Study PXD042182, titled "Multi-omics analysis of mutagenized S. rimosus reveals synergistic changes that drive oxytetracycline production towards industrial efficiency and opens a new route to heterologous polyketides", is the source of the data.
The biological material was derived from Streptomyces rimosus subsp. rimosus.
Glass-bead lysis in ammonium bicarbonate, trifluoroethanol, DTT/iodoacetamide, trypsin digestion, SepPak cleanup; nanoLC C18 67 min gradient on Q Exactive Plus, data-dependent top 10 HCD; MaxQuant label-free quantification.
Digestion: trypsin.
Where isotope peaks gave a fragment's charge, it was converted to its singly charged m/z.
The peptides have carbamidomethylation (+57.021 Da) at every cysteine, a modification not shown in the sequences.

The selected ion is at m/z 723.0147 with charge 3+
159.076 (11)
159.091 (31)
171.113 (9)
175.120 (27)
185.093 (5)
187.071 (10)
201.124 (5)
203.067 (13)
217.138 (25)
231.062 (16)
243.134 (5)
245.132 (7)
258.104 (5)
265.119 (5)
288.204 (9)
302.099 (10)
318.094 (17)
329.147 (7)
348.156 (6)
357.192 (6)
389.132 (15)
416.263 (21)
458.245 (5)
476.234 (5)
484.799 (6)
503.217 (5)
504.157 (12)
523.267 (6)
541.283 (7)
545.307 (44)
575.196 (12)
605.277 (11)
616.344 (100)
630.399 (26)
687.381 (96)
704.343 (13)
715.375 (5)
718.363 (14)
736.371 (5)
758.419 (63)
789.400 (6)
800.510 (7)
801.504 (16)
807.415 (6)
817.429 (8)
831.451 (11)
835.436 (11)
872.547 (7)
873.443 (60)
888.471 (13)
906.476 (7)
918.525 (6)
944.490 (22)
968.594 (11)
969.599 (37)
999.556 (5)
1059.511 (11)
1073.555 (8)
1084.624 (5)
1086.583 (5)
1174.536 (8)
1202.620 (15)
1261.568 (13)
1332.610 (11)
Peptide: VAWTTYLASDDADAAAEQIR (secure)
Elemental formula: C94H143N25O34; Error: -0.3 ppm; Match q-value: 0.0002
Assigned peaks: y5 = 616.344, y6 = 687.381, y7 = 758.419, y8 = 873.443, y4 = 545.307, immonium W = 159.091, y1 = 175.120, y9 = 944.490, y3 = 416.263, int. SDD = 318.094, int. DD = 231.062, int. ASDD = 389.132, b6-H2O = 704.343, y12 = 1261.568, b8-H2O = 888.471, int. SD = 203.067, y10 = 1059.511, y13 = 1332.610, b7 = 835.436, int. AS = 159.076, int. DDA = 302.099, int. DA = 187.071, y2 = 288.204, b2 = 171.113, y11 = 1174.536, b7-H2O = 817.429, b8 = 906.476, int. AEQ = 329.147, b5-H2O = 541.283, b3 = 357.192, b4 = 458.245, int. TY = 265.119